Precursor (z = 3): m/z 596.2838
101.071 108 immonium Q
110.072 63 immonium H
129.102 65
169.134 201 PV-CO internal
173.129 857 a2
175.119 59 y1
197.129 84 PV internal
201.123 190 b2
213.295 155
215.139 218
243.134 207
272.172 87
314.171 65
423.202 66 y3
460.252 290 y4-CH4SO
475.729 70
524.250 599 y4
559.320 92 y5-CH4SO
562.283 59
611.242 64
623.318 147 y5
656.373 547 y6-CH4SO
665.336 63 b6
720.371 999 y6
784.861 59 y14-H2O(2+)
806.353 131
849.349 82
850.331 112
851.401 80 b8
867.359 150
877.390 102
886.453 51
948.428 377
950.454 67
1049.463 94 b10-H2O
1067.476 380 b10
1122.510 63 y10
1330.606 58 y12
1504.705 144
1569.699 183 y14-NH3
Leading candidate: TVQQHAGETDPVTTM[Oxidation]R (prob. 0.99)
Calculated monoisotopic mass: 1785.8316 Da
Backbone bonds with an ion: 9 of 15
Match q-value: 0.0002
From protein: Hydroxyacylglutathione hydrolase, mitochondrial (HAGH, Q16775)
Position in protein: 279-294

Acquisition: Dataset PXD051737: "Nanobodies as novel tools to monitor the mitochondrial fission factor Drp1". The sample was sourced from Homo sapiens. Experimental condition: strain: HEK293; material: cell lysate pull-down (bound fraction); extract: nanotrap immunoprecipitation. Protease for the digest: trypsin. Instrument used: Q Exactive HF. Fragments with a clear isotope pattern were recalculated as singly charged ions.